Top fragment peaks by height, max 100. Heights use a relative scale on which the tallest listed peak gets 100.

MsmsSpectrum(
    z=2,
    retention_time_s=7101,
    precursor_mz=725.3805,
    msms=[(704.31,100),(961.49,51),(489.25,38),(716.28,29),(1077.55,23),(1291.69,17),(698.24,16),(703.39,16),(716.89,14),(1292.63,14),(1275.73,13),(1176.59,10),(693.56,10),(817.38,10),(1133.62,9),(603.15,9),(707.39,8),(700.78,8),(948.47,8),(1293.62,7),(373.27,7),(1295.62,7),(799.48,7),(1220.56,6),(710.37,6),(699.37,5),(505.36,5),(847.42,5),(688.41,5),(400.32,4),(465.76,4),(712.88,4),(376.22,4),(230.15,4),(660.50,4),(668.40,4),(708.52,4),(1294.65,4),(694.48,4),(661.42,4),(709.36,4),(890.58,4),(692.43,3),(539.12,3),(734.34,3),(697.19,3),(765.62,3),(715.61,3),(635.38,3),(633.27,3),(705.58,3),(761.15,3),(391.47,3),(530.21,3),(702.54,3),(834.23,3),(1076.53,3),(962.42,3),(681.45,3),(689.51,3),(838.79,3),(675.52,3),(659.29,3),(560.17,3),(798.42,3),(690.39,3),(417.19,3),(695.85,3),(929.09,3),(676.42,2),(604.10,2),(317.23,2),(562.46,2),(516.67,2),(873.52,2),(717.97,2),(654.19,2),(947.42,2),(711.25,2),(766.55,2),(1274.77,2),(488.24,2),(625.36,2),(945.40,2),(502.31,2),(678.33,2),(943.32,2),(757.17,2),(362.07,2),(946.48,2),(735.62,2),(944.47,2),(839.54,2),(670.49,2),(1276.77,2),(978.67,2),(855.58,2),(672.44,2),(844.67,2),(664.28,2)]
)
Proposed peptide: [+229.1629]-SGDNITMEVVR, 0.50 or [+229.1629]-SGDNLTMEVVR, 0.50
These differ only by I and L, which have the same mass.
Neutral mass: 1448.746 Da
Fragment matches (first sequence): y8+ = 961.49, b3+ = 489.25, b8+ = 1077.55, b5-H2O+ = 698.24, b10+ = 1275.73, b9+ = 1176.59, b6+ = 817.38, y10+ = 1133.62, b4+ = 603.15, b7+ = 948.47, y3+ = 373.27, b6-H2O+ = 799.48, y7+ = 847.42, a5+ = 688.41, y6+ = 734.34, y5+ = 633.27, y9+ = 1076.53, y8+ iso1 = 962.42, b4+ iso1 = 604.10, b1+ = 317.23, y4+ = 502.31, b10+ iso1 = 1276.77

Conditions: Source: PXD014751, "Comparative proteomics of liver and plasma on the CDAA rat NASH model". Sample source (organism): Rattus norvegicus. Sample details: strain: Han Wistar (RjHan:WI); time: 12 weeks on diet; diet: CDAA and CSAA animals mixed in one TMT plex. The sample was digested using trypsin. Setup: Orbitrap Fusion Lumos, CID. Fragment masses are of low resolution, good to about 0.5 m/z.